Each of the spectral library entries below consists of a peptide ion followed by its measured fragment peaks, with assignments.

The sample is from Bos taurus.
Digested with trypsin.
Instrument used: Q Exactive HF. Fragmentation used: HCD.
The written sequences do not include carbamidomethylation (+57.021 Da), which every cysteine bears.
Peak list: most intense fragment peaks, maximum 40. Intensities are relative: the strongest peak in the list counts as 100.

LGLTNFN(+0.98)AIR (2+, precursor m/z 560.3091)
110.07 100
120.08 58 imm(F)
129.10 33
136.08 57
143.12 19 a2
147.11 44
159.09 21
162.09 22
167.08 25
171.11 31 b2
175.12 67 y1
183.08 20
183.11 27
185.09 38
185.16 18
197.13 18
200.10 35
200.14 21
215.14 28
233.10 26
246.13 24
260.20 22
261.16 46
300.16 25 internal N(+0.98)AI
359.24 51 y3
364.23 18
396.16 49
474.27 46 y4
599.32 23
621.33 39 y5
670.36 27
735.38 53 y6
757.47 21
758.42 42
836.42 62 y7
837.43 26
840.47 33
841.47 34
920.53 18
1006.53 39 y9
Assignment confidence: 99%

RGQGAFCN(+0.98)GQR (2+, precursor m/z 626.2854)
110.07 20
112.09 6 imm(R-NH3)
129.10 13
157.11 11 y1-H2O
175.12 39 y1
200.14 8
286.15 6 y2-NH3
343.17 5 y3-NH3
360.20 100 y3
429.22 10
457.21 8 y4-H2O
458.20 7 y4-NH3
470.24 5 b5
475.22 11 y4
505.76 8
533.74 14
541.26 8
554.25 6
593.24 7
593.75 19
594.24 9
604.29 6
609.77 6
617.31 17 b6
617.77 70 precursor-NH3++
632.29 8
742.37 15
742.85 7
777.35 16 b7
782.32 7 y6
795.36 24
810.88 8
820.38 10
875.34 17 b8-NH3
892.37 95 b8
949.38 13 b9
1049.46 6
1077.44 8 b10
1078.44 9 y10-NH3
1095.46 15 y10
Assignment confidence: 99%

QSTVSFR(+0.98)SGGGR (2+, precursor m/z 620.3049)
110.07 41
126.09 17
129.10 27
147.11 33
171.08 21
175.12 53 y1
188.10 18 a2
198.09 20 b2-H2O
216.10 31 b2
228.13 20
299.13 18 b3-H2O
310.17 16
331.20 100
346.18 17 y4
432.25 23
433.21 50 y5
559.31 16
573.27 17 y6-NH3
589.80 36
590.30 45 y6
602.30 36
602.78 15
603.33 20
611.30 20 precursor-H2O++
676.36 19
720.34 20 y7-NH3
729.43 18
737.36 21 y7
781.39 36
802.36 24
802.85 16
807.37 49 y8-NH3
824.40 80 y8
880.46 19
900.42 18
923.47 21 y9
981.51 21
1013.59 34
1024.51 23 y10
1028.57 19
Assignment confidence: 90%

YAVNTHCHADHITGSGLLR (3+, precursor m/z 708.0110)
110.07 36 imm(H)
120.08 12
129.10 21
136.08 31 imm(Y)
147.11 20
175.09 22
175.12 19 y1
207.11 33 a2
219.15 14
226.12 15
235.11 41 b2
244.13 14
261.16 94
306.16 33
334.15 100
374.24 77
447.24 22
560.32 15
561.29 14
602.36 20 y6
607.83 13
629.82 29
639.77 15
662.37 17
677.86 18
678.35 31
690.36 19
698.87 46
699.37 47
703.41 78 y7
718.86 15 y13++
787.38 18 y14++
816.49 30 y8
837.91 12 y15++
894.93 26 y16++
944.47 17 y17++
953.55 17 y9
963.49 19
982.42 16
1169.48 13 b10
Assignment confidence: 99%